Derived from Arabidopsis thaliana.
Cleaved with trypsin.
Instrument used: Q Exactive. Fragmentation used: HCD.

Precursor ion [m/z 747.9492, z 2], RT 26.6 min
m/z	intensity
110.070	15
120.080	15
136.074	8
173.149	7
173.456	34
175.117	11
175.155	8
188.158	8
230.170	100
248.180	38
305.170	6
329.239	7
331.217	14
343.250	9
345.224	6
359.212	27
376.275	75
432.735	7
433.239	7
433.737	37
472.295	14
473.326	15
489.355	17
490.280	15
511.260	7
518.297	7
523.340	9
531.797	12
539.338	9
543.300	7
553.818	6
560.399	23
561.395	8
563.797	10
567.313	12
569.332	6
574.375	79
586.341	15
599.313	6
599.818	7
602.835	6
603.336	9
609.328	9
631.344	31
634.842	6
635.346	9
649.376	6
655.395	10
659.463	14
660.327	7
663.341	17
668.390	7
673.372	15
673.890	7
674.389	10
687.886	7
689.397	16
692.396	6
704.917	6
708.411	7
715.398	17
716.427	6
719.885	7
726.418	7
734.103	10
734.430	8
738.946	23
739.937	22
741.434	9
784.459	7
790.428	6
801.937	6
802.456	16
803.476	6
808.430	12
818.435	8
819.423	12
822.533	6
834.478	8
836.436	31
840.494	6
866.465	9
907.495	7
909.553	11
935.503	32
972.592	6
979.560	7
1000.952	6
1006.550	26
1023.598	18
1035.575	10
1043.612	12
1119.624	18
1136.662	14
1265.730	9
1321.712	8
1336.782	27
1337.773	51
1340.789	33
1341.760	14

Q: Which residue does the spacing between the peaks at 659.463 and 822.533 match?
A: A gap of 163.070 fits tyrosine (Y), residue mass 163.063.

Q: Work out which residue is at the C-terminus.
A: K, that is, lysine.

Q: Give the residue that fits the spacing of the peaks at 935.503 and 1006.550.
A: With a residue mass of 71.037, alanine (A) matches the gap of 71.047.

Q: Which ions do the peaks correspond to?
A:
y1	376.28
y2	489.36
y3	560.40
y4	659.46
y5	822.53
y6	909.55
y7	1023.60
b1	359.21
b2	472.30
b3	586.34
b4	673.37
b5	836.44
b6	935.50
b7	1006.55
b8	1119.62
b5-H2O	818.44
a1	331.22
parent-H2O++	738.95
immonium Y	136.07
whole tag	230.17

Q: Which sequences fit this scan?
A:
1) [TMT6plex]-ELNSYVALK[TMT6plex] [0.99]

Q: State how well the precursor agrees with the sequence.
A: Theoretical m/z = 747.9502, thus error = -1.4 ppm.